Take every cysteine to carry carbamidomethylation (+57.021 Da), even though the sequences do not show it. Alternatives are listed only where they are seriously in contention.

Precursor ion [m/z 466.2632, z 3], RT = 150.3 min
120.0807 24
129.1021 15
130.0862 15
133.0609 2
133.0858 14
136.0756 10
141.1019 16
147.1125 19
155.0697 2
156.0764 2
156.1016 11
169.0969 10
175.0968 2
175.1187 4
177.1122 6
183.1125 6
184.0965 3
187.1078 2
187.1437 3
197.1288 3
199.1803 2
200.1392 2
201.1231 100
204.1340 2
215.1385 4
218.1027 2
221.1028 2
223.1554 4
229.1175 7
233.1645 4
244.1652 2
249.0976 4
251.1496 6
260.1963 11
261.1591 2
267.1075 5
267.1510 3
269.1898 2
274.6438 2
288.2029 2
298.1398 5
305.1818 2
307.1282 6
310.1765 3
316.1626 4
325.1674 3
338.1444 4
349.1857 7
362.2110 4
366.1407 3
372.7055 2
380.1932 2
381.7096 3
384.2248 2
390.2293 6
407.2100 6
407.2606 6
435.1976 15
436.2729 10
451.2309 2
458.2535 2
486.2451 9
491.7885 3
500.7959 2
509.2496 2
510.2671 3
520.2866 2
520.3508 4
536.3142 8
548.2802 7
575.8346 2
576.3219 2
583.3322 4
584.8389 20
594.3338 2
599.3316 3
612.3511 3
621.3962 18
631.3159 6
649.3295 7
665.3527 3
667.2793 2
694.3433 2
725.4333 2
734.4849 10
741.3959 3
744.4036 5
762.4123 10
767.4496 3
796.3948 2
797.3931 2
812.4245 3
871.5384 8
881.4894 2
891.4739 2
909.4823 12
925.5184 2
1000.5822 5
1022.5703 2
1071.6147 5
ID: DIPAQ(deam)HITLFLK 99%
Elemental formula: C66H105N15O18; Calculated mass: 1395.7762 Da; Precursor error: -6.0 ppm; Explained intensity: 64%; Cleavages seen: 10 of 11; Protein: Nucleolar protein 11 (NOL11, Q9H8H0); Species: Homo sapiens; Measured neutral mass: 1395.768 Da; Residues the ladder does not order: D1-I2
Fragment annotation:
m/z 201.1231: a2
m/z 120.0807: Imm-F
m/z 584.8389: y10²⁺
m/z 147.1125: y1
m/z 621.3962: y5
m/z 141.1019: internal-PA-CO
m/z 130.0862: y1-NH3
m/z 435.1976: internal-PAQ(deam)H
m/z 129.1021: y1-H2O
m/z 260.1963: y2
m/z 169.0969: internal-PA
m/z 734.4849: y6
m/z 436.2729: y7²⁺
m/z 536.3142: y9²⁺
m/z 871.5384: y7
m/z 649.3295: internal-PAQ(deam)HIT
m/z 548.2802: internal-PAQ(deam)HI
m/z 229.1175: b2
m/z 407.2606: y3
m/z 390.2293: y10³⁺
m/z 251.1496: internal-HI
m/z 1000.5822: y8
m/z 1071.6147: y9
m/z 298.1398: internal-PAQ(deam)
m/z 267.1075: internal-Q(deam)H
m/z 215.1385: internal-IT
m/z 520.3508: y4
m/z 223.1554: internal-HI-CO
m/z 338.1444: internal-AQ(deam)H
m/z 233.1645: internal-LF-CO
m/z 491.7885: y8-H2O²⁺
m/z 197.1288: internal-IT-H2O
m/z 187.1437: internal-IT-CO
m/z 261.1591: internal-LF
m/z 576.3219: y10-NH3²⁺
m/z 451.2309: internal-AQ(deam)HI
m/z 380.1932: internal-Q(deam)HI
m/z 575.8346: y10-H2O²⁺
m/z 204.1340: y3²⁺
m/z 500.7959: y8²⁺

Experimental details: Source species: Homo sapiens. Digest: trypsin. MS/MS fragmentation: HCD.